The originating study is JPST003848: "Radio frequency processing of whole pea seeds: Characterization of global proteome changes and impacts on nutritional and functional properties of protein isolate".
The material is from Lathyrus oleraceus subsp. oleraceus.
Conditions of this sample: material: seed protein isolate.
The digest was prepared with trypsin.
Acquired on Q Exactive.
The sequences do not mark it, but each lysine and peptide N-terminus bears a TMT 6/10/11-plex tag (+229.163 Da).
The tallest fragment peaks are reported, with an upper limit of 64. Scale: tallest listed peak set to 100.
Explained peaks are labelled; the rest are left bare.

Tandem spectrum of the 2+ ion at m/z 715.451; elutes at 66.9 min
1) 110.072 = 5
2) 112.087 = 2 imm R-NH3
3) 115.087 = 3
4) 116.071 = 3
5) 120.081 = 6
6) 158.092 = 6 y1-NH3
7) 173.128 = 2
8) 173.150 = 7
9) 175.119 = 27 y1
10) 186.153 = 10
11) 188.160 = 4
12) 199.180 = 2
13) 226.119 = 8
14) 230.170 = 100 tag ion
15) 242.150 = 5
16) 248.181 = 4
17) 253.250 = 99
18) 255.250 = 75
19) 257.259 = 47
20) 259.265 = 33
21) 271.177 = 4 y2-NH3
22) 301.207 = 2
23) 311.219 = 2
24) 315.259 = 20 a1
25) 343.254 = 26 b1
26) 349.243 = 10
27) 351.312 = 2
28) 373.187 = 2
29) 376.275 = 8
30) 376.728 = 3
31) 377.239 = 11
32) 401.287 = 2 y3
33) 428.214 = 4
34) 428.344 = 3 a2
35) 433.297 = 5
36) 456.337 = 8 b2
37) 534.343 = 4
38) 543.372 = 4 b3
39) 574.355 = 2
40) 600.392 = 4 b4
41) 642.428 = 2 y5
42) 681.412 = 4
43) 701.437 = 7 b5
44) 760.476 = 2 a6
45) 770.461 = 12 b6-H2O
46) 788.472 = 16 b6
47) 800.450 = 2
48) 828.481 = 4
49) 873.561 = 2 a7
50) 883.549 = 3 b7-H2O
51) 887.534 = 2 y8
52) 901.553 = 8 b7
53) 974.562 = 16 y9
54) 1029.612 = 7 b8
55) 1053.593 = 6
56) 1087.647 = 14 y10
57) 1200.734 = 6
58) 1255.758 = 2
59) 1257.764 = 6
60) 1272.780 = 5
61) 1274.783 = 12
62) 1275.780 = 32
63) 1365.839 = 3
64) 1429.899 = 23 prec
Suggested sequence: LISGTSLQLLR [almost certain]
PTMs: only the fixed ones
Monoisotopic mass: 1428.8867 Da
Bond coverage: 9 of 10
From protein: V-type proton ATPase subunit H (KIW84_042760, A0A9D5AQX7)
Species: Pisum sativum
Measured neutral mass: 1428.887 Da
Stretches of unproven order: none